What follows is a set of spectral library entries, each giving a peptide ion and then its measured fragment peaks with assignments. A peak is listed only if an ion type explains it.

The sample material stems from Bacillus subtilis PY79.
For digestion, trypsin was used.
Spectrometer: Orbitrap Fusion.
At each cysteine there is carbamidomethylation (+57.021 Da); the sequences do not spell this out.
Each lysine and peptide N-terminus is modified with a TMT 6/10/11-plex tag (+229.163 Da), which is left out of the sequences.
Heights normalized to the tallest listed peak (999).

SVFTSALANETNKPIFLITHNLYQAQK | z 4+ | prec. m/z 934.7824
110.072 549 H immonium
120.081 83 F immonium
183.150 77 internal PI-CO
211.145 64 internal PI
230.171 841 tag ion
239.115 98 internal TH
252.110 150 internal HN
317.204 166 b1
353.158 123 internal THN
376.277 387 y1
388.277 75 a2
416.272 222 b2
487.309 68 y2-NH3
504.337 368 y2
563.341 181 b3
575.374 567 y3
664.390 161 b4
686.409 168 y4-NH3
703.433 490 y4
733.411 174 b5-H2O
751.422 216 b5
804.442 326 b6-H2O
866.496 702 y5
979.580 325 y6
1006.581 296 b8
1093.624 352 y7
1120.626 115 b9
1230.686 95 y8
1249.671 153 b10
1794.024 184 a13
1805.001 192 b13-NH3
1822.018 999 b13
2004.160 278 a15
2015.144 95 b15-NH3
2032.156 622 b15
2179.221 966 b16
2264.313 70 a17
2275.284 104 b17-NH3
2292.305 861 b17
2405.386 421 b18
2489.425 328 b19-NH3
2506.440 280 b19
Certainty: 0.99

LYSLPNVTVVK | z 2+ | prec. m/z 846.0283
201.124 19 internal SL
212.104 186 internal PN
230.171 828 tag ion
311.173 190 internal PNV
315.261 313 a1
343.256 561 b1
376.277 456 y1
412.221 105 internal SLPN
475.346 368 y2
478.325 112 a2
506.320 490 b2
511.289 72 internal PNVTV
565.357 268 a3
574.415 206 y3
575.341 208 b3-H2O
593.352 999 b3
610.358 30 internal PNVTVV
675.463 256 y4
678.441 291 a4
688.426 172 b4-H2O
706.436 597 b4
774.531 96 y5
888.574 55 y6
889.542 27 a6
917.533 209 b6
967.616 24 y7-H2O
968.602 33 y7-NH3
985.627 614 y7
988.605 61 a7
1016.600 100 b7
1098.712 57 y8
1099.638 33 b8-H2O
1117.648 91 b8
1185.744 58 y9
1198.709 37 b9-H2O
1216.713 41 b9
1315.790 23 b10
1348.807 47 y10
1691.056 311 precursor
Certainty: 0.99

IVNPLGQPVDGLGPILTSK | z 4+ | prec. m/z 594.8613
155.082 26 internal GP
169.134 75 internal PV-CO
183.150 80 internal PL-CO
197.129 28 internal PV
211.145 26 internal PL
230.171 87 tag ion
268.166 25 internal PLG
286.141 11 internal DGL
312.156 67 internal PVD
315.260 35 a1
343.255 78 b1
369.178 86 internal PVDG
376.277 134 y1
442.324 105 b2
463.309 246 y2
482.262 25 internal PVDGL
528.373 25 a3
539.284 49 internal PVDGLG
546.347 15 y3-H2O
556.368 999 b3
564.357 422 y3
625.425 13 a4
653.420 108 b4
659.432 49 y4-H2O
677.442 205 y4
738.511 59 a5
766.505 149 b5
790.527 32 y5
823.527 148 b6
869.569 36 y6-H2O
887.580 99 y6
923.590 45 a7
926.589 26 y7-H2O
944.601 130 y7
951.586 260 b7
1057.689 13 y8
1114.706 31 y9
1229.736 27 y10
1319.759 12 b11
Certainty: 0.99

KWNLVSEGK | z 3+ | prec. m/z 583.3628
230.171 954 tag ion
376.277 301 y1
433.300 234 y2
550.358 158 b5++
559.435 136 a1
587.432 252 b1
649.376 591 y4
730.429 97 y5-H2O
745.515 138 a2
748.444 227 y5
773.512 98 b2
843.514 75 y6-H2O
859.561 272 a3
861.528 105 y6
887.552 999 b3
972.643 569 a4
975.573 84 y7
1000.638 439 b4
1161.656 107 y8
1748.078 981 precursor
Certainty: 0.99